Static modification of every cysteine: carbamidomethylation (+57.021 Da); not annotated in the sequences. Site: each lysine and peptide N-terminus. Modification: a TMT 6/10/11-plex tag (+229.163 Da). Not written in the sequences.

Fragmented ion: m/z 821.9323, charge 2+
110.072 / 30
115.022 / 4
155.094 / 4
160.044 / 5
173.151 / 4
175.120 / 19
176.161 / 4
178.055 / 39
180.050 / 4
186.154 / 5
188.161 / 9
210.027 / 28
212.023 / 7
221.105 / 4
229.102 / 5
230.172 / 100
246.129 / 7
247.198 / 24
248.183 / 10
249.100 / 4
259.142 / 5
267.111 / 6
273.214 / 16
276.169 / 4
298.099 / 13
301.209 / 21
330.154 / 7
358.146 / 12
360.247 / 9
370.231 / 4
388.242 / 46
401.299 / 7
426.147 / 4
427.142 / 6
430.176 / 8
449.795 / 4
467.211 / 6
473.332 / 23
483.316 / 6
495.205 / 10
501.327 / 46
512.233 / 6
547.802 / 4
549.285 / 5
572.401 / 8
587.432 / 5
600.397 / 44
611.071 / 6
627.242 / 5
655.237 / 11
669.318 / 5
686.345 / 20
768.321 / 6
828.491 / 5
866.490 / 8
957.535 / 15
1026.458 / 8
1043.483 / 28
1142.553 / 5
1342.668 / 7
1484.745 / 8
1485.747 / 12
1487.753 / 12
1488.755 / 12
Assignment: ASLVPMEHCITR (confidence 99%)
Modified residues: only the fixed ones; Elemental formula: C67[13C]4H120N19[15N]O20S2; Error: -2.0 ppm; Matched intensity: 68%; Cleavages seen: 9 of 11; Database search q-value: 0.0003; Measured neutral mass: 1641.850 Da
Annotation:
230.172,whole tag
388.242,b2+
501.327,b3+
600.397,b4+
110.072,immonium H
1043.483,y8+
473.332,a3+
301.209,b1+
686.345,y5+
175.120,y1+
273.214,a1+
957.535,b7+
298.099,internal-HC
358.146,internal-PME
655.237,internal-PMEHC
495.205,internal-PMEH
360.247,a2+
572.401,a4+
1026.458,y8-NH3+
1342.668,y11+
427.142,internal-EHC
483.316,b3-H2O+
267.111,internal-EH
512.233,internal-HCIT
768.321,internal-PMEHCI
549.285,y4+
1142.553,y9+
229.102,internal-PM
828.491,b6+
669.318,y5-NH3+
259.142,y2-NH3+
276.169,y2+
547.802,b8++
370.231,b2-H2O+
249.100,internal-EH-H2O

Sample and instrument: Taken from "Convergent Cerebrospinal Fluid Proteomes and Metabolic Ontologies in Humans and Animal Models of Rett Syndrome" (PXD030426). The study covers Homo sapiens and Rattus norvegicus. Protease: trypsin. The fragmentation method was HCD, and the measurements were made on Orbitrap Fusion Lumos.